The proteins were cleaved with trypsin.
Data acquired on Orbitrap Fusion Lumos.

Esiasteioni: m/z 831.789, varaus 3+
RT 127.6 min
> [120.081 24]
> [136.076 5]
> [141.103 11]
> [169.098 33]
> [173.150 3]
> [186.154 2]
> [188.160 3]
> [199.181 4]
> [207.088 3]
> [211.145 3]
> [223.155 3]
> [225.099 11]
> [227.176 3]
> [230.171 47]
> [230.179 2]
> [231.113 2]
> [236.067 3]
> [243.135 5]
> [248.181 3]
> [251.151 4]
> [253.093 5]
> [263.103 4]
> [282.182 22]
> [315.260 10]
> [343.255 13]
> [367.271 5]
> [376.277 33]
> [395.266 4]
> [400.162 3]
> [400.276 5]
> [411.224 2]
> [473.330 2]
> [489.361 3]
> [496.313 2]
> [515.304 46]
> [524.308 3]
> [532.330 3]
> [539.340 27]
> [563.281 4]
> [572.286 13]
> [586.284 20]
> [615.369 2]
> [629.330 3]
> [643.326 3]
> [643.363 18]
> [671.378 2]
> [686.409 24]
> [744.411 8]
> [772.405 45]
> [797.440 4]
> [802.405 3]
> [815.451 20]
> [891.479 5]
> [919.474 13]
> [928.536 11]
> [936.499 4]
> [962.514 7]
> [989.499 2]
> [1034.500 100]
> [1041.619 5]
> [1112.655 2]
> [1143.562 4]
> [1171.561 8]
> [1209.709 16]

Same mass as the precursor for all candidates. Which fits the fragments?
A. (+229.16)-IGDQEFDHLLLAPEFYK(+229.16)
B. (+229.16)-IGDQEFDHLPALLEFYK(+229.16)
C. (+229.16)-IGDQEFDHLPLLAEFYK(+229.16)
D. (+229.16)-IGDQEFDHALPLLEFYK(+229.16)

B, i.e. (+229.16)-IGDQEFDHLPALLEFYK(+229.16).

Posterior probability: 0.99
Peak identities: 120.081 (Imm-F), 136.076 (Imm-Y), 141.103 (internal PA-CO), 169.098 (internal PA), 199.181 (internal LL-CO), 211.145 (internal LP), 223.155 (internal HL-CO), 225.099 (internal DH-CO), 227.176 (internal LL), 230.171 (cleaved tag), 243.135 (internal LE), 251.151 (internal HL), 253.093 (internal DH), 263.103 (internal FD), 282.182 (internal LPA), 315.260 (a1), 343.255 (b1), 376.277 (y1), 395.266 (internal LPAL), 400.162 (internal FDH), 400.276 (b2), 515.304 (b3), 524.308 (internal PALLE), 539.340 (y2), 586.284 (b8(2+)), 615.369 (a4), 643.363 (b4), 671.378 (internal PALLEF), 686.409 (y3), 744.411 (a5), 772.405 (b5), 797.440 (y4-H2O), 815.451 (y4), 891.479 (a6), 919.474 (b6), 928.536 (y5), 1034.500 (b7), 1041.619 (y6), 1112.655 (y7), 1143.562 (a8), 1171.561 (b8), 1209.709 (y8)